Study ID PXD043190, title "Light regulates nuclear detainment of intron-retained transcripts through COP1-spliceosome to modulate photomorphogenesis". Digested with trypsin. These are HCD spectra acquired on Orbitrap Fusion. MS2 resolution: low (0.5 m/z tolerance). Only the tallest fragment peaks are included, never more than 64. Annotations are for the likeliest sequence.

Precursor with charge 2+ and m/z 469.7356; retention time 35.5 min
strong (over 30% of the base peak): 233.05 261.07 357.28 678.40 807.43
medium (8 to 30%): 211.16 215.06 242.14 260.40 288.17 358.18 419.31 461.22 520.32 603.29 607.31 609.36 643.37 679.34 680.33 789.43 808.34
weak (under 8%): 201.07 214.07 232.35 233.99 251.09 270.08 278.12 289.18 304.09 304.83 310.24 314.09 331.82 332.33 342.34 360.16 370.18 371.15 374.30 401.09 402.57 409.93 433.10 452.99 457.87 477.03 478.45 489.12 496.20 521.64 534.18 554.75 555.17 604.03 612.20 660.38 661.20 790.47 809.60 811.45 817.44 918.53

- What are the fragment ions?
  233.05 is a2, 242.14 is y2-H2O, 260.40 is y2 or y4^2, 261.07 is b2, 314.09 is b3-H2O, 357.28 is y3, 358.18 is y3 isotope, 401.09 is b4-H2O, 419.31 is b4, 520.32 is y4, 607.31 is y5, 660.38 is y6-H2O, 678.40 is y6, 679.34 is b6, 789.43 is y7-H2O, 807.43 is y7, 808.34 is y7 isotope

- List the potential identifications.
  MEASYPIK
ID confidence: 98%

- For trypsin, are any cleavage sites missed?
  Missed cleavages: none.

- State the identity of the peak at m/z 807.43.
  The ion y7 accounts for m/z 807.43: the last 7 residues (EASYPIK), charge 1+.

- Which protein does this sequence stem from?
  KDEL-tailed cysteine endopeptidase CEP2 (CEP2, Q9STL4), residues 337 to 344; number of other genes with the same peptide: 7.